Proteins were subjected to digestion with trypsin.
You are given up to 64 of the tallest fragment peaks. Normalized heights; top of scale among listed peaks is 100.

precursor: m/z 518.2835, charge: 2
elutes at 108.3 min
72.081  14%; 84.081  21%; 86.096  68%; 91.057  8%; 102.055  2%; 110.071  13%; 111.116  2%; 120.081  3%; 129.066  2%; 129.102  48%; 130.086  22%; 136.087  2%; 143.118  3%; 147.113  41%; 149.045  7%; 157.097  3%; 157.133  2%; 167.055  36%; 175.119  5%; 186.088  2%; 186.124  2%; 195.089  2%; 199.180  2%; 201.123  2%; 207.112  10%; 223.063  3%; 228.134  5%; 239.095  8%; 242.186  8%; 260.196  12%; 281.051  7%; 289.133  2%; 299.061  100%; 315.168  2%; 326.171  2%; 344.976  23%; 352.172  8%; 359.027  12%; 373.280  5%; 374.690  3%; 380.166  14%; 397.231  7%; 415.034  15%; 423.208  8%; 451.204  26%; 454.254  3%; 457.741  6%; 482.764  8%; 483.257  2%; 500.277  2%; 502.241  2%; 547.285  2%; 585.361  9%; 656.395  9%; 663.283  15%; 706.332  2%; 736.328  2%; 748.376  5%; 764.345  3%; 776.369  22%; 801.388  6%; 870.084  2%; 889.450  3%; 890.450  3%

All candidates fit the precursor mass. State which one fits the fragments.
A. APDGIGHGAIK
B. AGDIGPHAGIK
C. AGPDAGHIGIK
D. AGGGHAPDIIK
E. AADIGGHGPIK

(D)
b and y ion matches: 5 for A, 7 for B, 7 for C, 15 for D and 5 for E.

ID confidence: 0.99
Fragment matches:
84.081 → immonium K-NH3
86.096 → immonium L/I
110.071 → immonium H
129.066 → b2
129.102 → y1-H2O
130.086 → y1-NH3
147.113 → y1
186.088 → b3
195.089 → GH internal
242.186 → y2-H2O
260.196 → y2
326.171 → PDI internal
352.172 → a5
373.280 → y3
380.166 → b5
397.231 → y7(2+)
423.208 → a6
451.204 → b6
454.254 → y9(2+)
482.764 → y10(2+)
585.361 → y5
656.395 → y6
663.283 → b8
748.376 → a9
776.369 → b9
889.450 → b10
890.450 → b10 isotope